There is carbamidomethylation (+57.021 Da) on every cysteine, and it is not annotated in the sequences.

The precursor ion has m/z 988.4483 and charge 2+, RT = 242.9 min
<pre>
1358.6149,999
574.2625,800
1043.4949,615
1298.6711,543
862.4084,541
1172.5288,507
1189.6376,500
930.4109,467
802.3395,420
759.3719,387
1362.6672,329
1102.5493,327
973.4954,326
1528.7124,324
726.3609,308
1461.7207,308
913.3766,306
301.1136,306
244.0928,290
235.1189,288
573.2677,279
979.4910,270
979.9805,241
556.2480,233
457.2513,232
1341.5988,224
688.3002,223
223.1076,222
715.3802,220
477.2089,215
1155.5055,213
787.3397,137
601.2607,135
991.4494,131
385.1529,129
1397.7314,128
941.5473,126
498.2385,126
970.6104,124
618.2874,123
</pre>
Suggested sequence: GFNEGLWEIQNNPHASY
Chance of being right: 0.99
PTMs: none; Molecular formula: C89H122N24O28; Precursor error: -2.0 ppm; Protein match: Hepatoma-derived growth factor-related protein 2 (HDGFL2, Q7Z4V5); Residues: 76-92; Measured neutral mass: 1974.882 Da; Order not fixed by the main ion series: G1-E4, G5-L6, H14-Y17
Identified fragments:
y4: 477.2089
y5: 574.2625
y6: 688.3002
y7: 802.3395
y8: 930.4109
y9: 1043.4949
y10: 1172.5288
y11: 1358.6149
y13: 1528.7124
b6: 618.2874
y5-H2O: 556.2480
y8-NH3: 913.3766
y10-NH3: 1155.5055
y11-NH3: 1341.5988
b6-NH3: 601.2607
b7-NH3: 787.3397
int. PH: 235.1189
int. NE: 244.0928
int. NEG: 301.1136

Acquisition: The sample material stems from Homo sapiens. Sample details: material: cell lysate tryptic digest; method: 1D RP UHPLC-MS/MS, 480 min gradient. The fragmentation method was HCD.